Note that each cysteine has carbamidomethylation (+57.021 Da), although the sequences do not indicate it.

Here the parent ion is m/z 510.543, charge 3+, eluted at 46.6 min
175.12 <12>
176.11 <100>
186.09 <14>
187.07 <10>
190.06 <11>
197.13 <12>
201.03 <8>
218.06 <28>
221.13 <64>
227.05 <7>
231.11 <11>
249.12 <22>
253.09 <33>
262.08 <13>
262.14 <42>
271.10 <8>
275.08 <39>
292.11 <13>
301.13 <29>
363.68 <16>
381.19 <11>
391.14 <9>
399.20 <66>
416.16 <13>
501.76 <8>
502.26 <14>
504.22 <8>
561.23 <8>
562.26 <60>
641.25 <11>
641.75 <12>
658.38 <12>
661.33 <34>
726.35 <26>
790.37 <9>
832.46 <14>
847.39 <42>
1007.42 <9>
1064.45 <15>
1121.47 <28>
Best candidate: FTCGGCGEVYHDK
ID confidence: 0.99
Modifications: only the fixed ones | Chemical formula: C64H92N18O22S2 | Theoretical neutral mass: 1528.6075 Da | Intensity explained: 71% | Bonds covered: 10 of 12 | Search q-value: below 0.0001
Fragment ions:
y3	399.20
a2	221.13
y4	562.26
y7	847.39
y2	262.14
internal CGG	275.08
y5	661.33
internal HD	253.09
internal YH	301.13
internal CG	218.06
y10	1121.47
b2	249.12
y9	1064.45
internal YHD	416.16
internal TC	262.08
y11²⁺ 13C	641.75
y11²⁺	641.25
y3-H2O	381.19
internal CG-CO	190.06
b2-H2O	231.11
internal GE	187.07
y8	1007.42
b3-H2O	391.14
y6	790.37
y10²⁺	561.23
y8²⁺	504.22

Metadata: Species listed for the study: Alteromonas macleodii and Ruegeria pomeroyi DSS-3. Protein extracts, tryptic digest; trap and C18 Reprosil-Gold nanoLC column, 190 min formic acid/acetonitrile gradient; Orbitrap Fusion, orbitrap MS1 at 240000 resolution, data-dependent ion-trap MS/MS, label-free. Recorded for this sample: strain: DSS-3; material: cells; medium: acetate. The protein sample was treated with trypsin for digestion. Data were collected on Orbitrap Fusion.